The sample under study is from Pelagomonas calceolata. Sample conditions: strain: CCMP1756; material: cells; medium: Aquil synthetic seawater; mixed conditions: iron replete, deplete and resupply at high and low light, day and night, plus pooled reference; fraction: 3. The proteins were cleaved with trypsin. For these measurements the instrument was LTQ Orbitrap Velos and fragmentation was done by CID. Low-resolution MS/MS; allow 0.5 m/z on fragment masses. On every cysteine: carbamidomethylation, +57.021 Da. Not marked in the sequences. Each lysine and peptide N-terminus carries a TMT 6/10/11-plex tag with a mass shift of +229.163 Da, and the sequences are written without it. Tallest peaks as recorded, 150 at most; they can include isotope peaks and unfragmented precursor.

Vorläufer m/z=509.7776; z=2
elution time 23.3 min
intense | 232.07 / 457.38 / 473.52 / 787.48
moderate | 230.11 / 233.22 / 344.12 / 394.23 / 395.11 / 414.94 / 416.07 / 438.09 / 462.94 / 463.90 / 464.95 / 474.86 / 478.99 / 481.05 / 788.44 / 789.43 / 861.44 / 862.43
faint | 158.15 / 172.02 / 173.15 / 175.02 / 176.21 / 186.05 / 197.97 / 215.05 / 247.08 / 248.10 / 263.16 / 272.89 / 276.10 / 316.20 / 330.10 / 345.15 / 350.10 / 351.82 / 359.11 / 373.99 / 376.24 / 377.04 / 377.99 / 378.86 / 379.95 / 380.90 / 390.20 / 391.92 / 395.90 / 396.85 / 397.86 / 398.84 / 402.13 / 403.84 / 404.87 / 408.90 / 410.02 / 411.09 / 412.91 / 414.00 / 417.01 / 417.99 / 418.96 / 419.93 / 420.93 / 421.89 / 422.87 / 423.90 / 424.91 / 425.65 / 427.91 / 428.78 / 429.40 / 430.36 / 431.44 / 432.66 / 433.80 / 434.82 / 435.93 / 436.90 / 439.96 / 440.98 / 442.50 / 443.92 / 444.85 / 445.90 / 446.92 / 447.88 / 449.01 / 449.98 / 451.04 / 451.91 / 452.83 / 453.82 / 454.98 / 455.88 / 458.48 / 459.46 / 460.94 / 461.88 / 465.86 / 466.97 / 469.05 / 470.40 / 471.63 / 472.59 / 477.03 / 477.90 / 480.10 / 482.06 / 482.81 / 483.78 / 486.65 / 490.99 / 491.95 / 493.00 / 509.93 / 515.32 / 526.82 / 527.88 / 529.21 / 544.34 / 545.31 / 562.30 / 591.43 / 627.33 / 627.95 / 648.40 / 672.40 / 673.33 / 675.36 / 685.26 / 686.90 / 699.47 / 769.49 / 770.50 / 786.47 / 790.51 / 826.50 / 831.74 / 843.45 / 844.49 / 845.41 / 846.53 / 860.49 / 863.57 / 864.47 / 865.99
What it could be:
1. NLSQDGR - 98%
Molecular formula: C38[13C]4H72N13[15N]O15 | Monoisotopic mass: 1017.5406 Da | Mass error: +0.0 ppm | Share of listed intensity explained: 29%
Fragment annotation:
175.02,y1
232.07,y2
316.20,a1
344.12,b1
457.38,b2
458.48,b2 iso1
544.34,b3
545.31,b3 iso1
672.40,b4
673.33,b4 iso1
675.36,y6
787.48,b5
788.44,b5 iso1
844.49,b6
845.41,b6 iso1